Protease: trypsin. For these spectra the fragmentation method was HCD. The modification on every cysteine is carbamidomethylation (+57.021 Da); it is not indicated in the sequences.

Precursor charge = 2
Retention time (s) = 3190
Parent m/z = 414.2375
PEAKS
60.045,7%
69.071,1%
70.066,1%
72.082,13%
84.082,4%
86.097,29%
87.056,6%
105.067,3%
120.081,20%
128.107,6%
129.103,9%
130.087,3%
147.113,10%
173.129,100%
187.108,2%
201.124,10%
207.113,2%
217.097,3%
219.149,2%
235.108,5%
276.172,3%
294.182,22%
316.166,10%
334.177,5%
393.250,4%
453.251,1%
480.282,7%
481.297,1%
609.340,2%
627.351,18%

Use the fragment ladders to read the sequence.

The precursor, m/z 414.2375 with charge state 2+, has neutral mass 826.460 Da.

y series, reading in from the C-terminus, initial value water plus a proton (19.018):
y1 147.113: +128.095 = K
y2 294.182: +147.069 = F
y3 393.250: +99.068 = V
y4 480.282: +87.032 = S
y5 627.351: +147.069 = F
What is left from the last y ion to MH+: 200.12 = a gap consistent with L/I + S, or T + V

So far the sequence reads <200.12>FSVFK, with masses in place of the unread parts.

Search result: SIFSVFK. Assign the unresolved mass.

200.12: SI, 200.116 by calculation
The peptide's calculated mass is 826.459 Da.

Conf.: 0.99
Peak identities:
m/z 60.045: a1
m/z 72.082: Imm-V
m/z 84.082: Imm-K-NH3
m/z 86.097: Imm-L/I
m/z 120.081: Imm-F
m/z 129.103: y1-H2O
m/z 130.087: y1-NH3
m/z 147.113: y1
m/z 173.129: a2
m/z 187.108: internal-SV
m/z 201.124: b2
m/z 207.113: internal-FS-CO
m/z 217.097: internal-FS-H2O
m/z 235.108: internal-FS
m/z 276.172: y2-H2O
m/z 294.182: y2
m/z 316.166: internal-FSV-H2O
m/z 334.177: internal-FSV
m/z 393.250: y3
m/z 480.282: y4
m/z 609.340: y5-H2O
m/z 627.351: y5